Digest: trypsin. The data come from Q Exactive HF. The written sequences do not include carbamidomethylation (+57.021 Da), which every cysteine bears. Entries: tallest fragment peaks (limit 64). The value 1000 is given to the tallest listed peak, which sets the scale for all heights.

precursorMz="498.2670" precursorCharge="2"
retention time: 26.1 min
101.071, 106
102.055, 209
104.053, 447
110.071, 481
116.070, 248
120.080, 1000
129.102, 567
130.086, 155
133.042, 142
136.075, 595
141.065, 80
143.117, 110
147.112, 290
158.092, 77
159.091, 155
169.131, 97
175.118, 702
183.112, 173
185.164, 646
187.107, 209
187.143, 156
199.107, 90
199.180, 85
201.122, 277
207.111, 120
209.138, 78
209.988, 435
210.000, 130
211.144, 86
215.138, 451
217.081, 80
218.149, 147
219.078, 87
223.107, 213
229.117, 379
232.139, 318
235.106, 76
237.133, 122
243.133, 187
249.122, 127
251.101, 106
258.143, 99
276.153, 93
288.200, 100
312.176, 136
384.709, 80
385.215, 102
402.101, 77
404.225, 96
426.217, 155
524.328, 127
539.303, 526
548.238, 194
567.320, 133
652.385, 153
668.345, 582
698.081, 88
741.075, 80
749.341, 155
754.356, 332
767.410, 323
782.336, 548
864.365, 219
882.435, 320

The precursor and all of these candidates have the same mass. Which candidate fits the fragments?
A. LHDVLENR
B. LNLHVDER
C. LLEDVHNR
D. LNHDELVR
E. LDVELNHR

E. How many b and y ions match? 2 for A, 3 for B, 3 for C, 3 for D and 8 for E.

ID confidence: confident, 99%
Assigned peaks:
175.12 → y1
668.35 → y5
539.30 → y4
110.07 → imm. H
229.12 → b2
767.41 → y6
882.44 → y7
201.12 → a2
102.06 → imm. E
426.22 → y3
312.18 → y2
158.09 → y1-NH3